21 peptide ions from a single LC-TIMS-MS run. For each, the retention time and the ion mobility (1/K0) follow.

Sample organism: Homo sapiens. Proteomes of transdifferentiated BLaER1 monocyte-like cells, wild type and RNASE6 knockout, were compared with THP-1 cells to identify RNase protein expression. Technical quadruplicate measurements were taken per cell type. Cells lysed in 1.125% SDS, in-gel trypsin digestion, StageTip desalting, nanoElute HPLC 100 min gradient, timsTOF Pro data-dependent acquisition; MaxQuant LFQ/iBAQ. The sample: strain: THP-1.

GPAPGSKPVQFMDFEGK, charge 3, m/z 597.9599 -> 1/K0 0.812, RT 50.8 min
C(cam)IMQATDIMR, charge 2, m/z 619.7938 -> 1/K0 0.927, RT 49.1 min
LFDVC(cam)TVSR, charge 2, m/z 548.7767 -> 1/K0 0.870, RT 44.2 min
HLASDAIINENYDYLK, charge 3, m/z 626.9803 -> 1/K0 0.928, RT 58.7 min
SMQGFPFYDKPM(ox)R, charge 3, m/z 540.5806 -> 1/K0 0.750, RT 47.7 min
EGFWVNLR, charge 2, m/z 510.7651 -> 1/K0 0.832, RT 66.8 min
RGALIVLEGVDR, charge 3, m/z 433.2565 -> 1/K0 0.771, RT 47.2 min
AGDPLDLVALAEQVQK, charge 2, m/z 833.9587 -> 1/K0 1.056, RT 86.6 min
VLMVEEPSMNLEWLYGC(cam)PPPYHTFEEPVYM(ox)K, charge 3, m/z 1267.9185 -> 1/K0 1.146, RT 87.7 min
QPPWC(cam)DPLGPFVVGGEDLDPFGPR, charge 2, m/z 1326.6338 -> 1/K0 1.324, RT 92.7 min
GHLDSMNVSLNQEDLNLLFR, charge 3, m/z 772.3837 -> 1/K0 0.897, RT 82.8 min
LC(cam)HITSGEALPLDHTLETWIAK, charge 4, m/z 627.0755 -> 1/K0 0.910, RT 76.0 min
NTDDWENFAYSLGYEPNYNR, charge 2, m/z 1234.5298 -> 1/K0 1.255, RT 83.5 min
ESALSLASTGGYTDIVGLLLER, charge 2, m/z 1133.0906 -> 1/K0 1.275, RT 93.7 min
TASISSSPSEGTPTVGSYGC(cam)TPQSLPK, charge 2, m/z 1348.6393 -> 1/K0 1.321, RT 52.0 min
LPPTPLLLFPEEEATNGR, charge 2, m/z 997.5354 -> 1/K0 1.148, RT 85.2 min
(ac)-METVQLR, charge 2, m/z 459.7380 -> 1/K0 0.816, RT 51.4 min
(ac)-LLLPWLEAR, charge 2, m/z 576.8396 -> 1/K0 0.888, RT 94.5 min
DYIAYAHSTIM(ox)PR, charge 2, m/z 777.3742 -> 1/K0 1.078, RT 42.8 min
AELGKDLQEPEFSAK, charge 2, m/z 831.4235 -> 1/K0 1.084, RT 40.4 min
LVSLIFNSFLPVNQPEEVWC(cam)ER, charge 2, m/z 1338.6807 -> 1/K0 1.351, RT 92.2 min